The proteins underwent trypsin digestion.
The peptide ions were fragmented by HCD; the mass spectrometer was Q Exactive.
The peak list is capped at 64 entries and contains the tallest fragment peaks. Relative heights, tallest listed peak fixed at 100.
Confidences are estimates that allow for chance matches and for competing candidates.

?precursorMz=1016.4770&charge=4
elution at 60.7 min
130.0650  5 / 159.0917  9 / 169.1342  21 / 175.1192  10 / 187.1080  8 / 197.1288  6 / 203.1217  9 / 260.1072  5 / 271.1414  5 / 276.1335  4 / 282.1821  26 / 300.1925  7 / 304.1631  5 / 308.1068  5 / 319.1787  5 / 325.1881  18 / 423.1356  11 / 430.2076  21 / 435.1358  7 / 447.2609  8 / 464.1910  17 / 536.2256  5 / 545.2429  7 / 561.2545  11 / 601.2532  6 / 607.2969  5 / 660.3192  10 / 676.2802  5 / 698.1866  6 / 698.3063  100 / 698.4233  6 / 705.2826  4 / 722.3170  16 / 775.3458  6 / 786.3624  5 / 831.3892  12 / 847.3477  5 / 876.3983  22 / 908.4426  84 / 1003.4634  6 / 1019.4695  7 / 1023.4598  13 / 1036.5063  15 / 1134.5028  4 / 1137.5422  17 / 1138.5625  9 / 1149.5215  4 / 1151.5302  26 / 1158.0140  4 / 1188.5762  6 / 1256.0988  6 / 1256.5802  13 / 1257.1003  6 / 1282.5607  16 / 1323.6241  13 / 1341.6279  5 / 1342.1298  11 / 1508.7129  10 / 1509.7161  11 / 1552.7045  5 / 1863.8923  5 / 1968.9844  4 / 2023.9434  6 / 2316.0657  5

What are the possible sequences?
#1 VSLFC(+57.02)DPGFQMVGNPVQYC(+57.02)LNQGQWTQPLPHC(+57.02)ER - 99%

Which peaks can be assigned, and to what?
imm W (159.0917), int(PV-CO) (169.1342), y1 (175.1192), b2 (187.1080), int(PV) (197.1288), int(QM) (260.1072), int(VGN) (271.1414), int(FQ) (276.1335), b3-H2O (282.1821), b3 (300.1925), y2 (304.1631), int(FC(+57.02)) (308.1068), int(PVQ) (325.1881), int(FC(+57.02)D) (423.1356), int(PGFQ) (430.2076), b4 (447.2609), y3 (464.1910), int(PGFQM) (561.2545), y4 (601.2532), b5 (607.2969), int(PGFQMV) (660.3192), y5 (698.3063), b6 (722.3170), b8 (876.3983), y7 (908.4426), y16-H2O++ (1003.4634), y8-NH3 (1019.4695), b9 (1023.4598), y8 (1036.5063), b10-NH3 (1134.5028), y9 (1137.5422), y18-NH3++ (1149.5215), b10 (1151.5302), y18++ (1158.0140), y20++ (1256.0988), b11 (1282.5607), y10 (1323.6241), y22++ (1341.6279), y22++ 13C (1342.1298), y12 (1508.7129), y12 13C (1509.7161), b14 (1552.7045), y15 (1863.8923), y16 (2023.9434)

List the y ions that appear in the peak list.
y1, y2, y3, y4, y5, y7, y8, y9, y10, y12, y15, y16, y18, y20 and y22.

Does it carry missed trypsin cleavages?
Missed sites: 0.

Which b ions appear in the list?
b2, b3, b4, b5, b6, b8, b9, b10, b11 and b14.